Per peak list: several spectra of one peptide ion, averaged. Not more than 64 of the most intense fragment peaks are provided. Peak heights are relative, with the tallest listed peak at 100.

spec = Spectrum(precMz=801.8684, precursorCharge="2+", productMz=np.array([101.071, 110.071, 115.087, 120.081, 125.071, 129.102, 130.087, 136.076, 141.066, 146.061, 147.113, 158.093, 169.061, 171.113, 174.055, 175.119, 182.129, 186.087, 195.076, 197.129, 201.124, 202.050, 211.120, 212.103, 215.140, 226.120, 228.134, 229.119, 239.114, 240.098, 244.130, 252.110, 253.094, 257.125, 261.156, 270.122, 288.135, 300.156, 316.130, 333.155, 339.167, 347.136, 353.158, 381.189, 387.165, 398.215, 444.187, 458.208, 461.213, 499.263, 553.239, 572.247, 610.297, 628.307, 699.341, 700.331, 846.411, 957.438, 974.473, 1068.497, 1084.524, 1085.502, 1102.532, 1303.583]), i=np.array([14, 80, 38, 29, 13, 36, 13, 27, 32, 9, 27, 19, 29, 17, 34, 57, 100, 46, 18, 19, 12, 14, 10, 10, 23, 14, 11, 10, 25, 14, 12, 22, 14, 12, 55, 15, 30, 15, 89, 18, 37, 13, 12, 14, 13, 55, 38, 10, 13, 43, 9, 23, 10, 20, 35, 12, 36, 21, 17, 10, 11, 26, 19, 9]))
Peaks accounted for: int(PW[+31.9898]) at 316.130; imm H at 110.071; y2 at 261.156; y3 at 398.215; b2 at 186.087; y4 at 499.263; int(PW[+31.9898]Q) at 444.187; y1-H2O at 129.102; y7 at 846.411; y6 at 699.341; int(PW[+31.9898]-CO) at 288.135; imm F at 120.081; b2-NH3 at 169.061; y1 at 147.113; y9-NH3 at 1085.502; int(TH) at 239.114; int(PW[+31.9898]QQ) at 572.247; int(HN) at 252.110; y5 at 628.307; a2 at 158.093; y9 at 1102.532; y8 at 974.473; imm Q at 101.071; y3-NH3 at 381.189; int(W[+31.9898]Q) at 347.136; y1-NH3 at 130.087; y11-H2O^2 at 700.331; int(THN) at 353.158; int(QQ) at 257.125; y2-NH3 at 244.130; y9-H2O at 1084.524; int(TH-CO) at 211.120; int(NP) at 212.103; y5-H2O at 610.297; y10-NH3 at 1303.583
First choice: ANPW[+31.9898]QQFAETHNK
Confidence: 99%
Modified residues: dioxidation on W4 | Elemental formula: C70H99N21O23 | Calculated mass: 1601.7223 Da | From protein: Small ribosomal subunit protein bS1 (rpsA, P0AG67) | Species: Escherichia coli | Order not shown by the fragments: A1-N2, P3-W4

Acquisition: The specimen is from Escherichia coli. Fragmentation was done with HCD.